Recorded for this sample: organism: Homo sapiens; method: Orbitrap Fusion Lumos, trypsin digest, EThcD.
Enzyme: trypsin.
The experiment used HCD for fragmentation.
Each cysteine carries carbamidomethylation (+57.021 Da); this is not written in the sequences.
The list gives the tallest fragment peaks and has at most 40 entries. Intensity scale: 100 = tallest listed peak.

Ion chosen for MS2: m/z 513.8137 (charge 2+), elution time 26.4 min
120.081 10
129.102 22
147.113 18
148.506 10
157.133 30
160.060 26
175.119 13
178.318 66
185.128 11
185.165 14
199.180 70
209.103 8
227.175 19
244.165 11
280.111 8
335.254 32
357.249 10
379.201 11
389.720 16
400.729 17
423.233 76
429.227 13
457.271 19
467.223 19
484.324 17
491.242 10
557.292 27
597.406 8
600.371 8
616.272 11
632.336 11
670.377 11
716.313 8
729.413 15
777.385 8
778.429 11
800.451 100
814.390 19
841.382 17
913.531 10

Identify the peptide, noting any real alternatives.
{"LIAEKDLPK": "99%"}

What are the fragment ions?
y1-18 (129.102) | y1 (147.113) | a2 (199.180) | b2 (227.175) | y2 (244.165) | y3 (357.249) | y7(2+) (400.729) | y8(2+) (457.271) | y5 (600.371) | b6 (670.377) | y6 (729.413) | y7 (800.451) | y8 (913.531)

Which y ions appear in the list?
y1, y2, y3, y5, y6, y7 and y8.